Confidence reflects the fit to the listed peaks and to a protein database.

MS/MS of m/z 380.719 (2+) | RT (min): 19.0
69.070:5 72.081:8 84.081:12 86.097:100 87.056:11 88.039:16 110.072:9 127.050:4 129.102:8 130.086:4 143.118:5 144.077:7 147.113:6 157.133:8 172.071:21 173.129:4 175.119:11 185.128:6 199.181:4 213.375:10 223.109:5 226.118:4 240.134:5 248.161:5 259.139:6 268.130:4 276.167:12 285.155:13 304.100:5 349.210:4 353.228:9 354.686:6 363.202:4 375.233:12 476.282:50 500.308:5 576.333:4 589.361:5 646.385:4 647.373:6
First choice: NGLTVTR (almost certain)
Formula: C31H57N11O11; Bond coverage: 6 of 6; Precursor neutral mass: 759.423 Da
Annotated peaks: 72.081 [Imm-V] | 86.097 [Imm-L/I] | 87.056 [a1] | 144.077 [a2] | 172.071 [b2] | 175.119 [y1] | 259.139 [y2-17] | 268.130 [b3-17] | 276.167 [y2] | 285.155 [b3] | 375.233 [y3] | 476.282 [y4] | 589.361 [y5] | 646.385 [y6]

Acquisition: Sample origin: Maribacter sp. MAR_2009_72. Conditions of this sample: strain: MAR_2009_72 (DSM 29384); material: cells; medium: HaHa_100V with 0.3 g/L casamino acids; treatment: galactose; dose: 2 g/L; time: harvest at OD600 0.25. Proteins were subjected to digestion with trypsin. These are HCD spectra acquired on Q Exactive HF.